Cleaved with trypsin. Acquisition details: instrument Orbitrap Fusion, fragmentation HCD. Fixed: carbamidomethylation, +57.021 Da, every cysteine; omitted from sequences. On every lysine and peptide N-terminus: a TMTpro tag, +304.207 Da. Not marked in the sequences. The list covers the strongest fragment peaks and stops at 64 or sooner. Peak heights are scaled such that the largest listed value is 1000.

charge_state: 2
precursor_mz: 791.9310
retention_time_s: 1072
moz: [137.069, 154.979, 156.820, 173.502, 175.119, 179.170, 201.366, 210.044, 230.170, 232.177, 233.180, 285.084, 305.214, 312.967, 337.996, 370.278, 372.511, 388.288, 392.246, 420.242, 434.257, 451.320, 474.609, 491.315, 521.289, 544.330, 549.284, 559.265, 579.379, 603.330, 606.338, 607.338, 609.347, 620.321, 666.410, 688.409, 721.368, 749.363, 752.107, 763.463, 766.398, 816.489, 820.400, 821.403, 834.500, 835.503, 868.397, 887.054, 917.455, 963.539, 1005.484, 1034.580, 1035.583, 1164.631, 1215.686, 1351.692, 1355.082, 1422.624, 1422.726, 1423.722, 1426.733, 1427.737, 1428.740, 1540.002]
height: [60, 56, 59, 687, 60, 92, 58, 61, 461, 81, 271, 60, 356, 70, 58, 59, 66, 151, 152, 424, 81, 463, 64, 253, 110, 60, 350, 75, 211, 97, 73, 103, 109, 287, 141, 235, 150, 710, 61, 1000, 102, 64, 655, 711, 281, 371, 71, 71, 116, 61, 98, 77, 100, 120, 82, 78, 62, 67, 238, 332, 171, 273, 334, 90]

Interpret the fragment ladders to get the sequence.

Precursor (2+) at m/z 791.9310: neutral mass 1581.847 Da.

Beginning at water plus a proton (19.018), read the y ions from the C-terminus:
y1 451.320: +432.302 = K(+304.21)
y2 579.379: +128.059 = Q
y3 666.410: +87.031 = S
y4 763.463: +97.053 = P
y5 834.500: +71.037 = A
y6 963.539: +129.039 = E
y7 1034.580: +71.041 = A
How far from the last y ion to MH+? 548.27 = possibly D + E, after taking off the terminal +304.21

b ions: N-terminus first, starting mass one proton (1.007):
b1 420.242: +419.235 = D with the terminal +304.21
b2 549.284: +129.042 = E
b3 620.321: +71.037 = A
b4 749.363: +129.042 = E
b5 820.400: +71.037 = A
b6 917.455: +97.055 = P
Step from the final b ion to the whole peptide (MH+ - H2O): 647.39 = residues left unassigned

DEAEAPSQK is the matched peptide, and its calculated mass is 1581.850 Da.

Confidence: confident, 99%
Interpreted peaks: 305.214 [whole tag], 392.246 [a1], 420.242 [b1], 451.320 [y1], 521.289 [a2], 549.284 [b2], 579.379 [y2], 620.321 [b3], 666.410 [y3], 721.368 [a4], 749.363 [b4], 763.463 [y4], 816.489 [y5-H2O], 820.400 [b5], 834.500 [y5], 917.455 [b6], 963.539 [y6], 1034.580 [y7]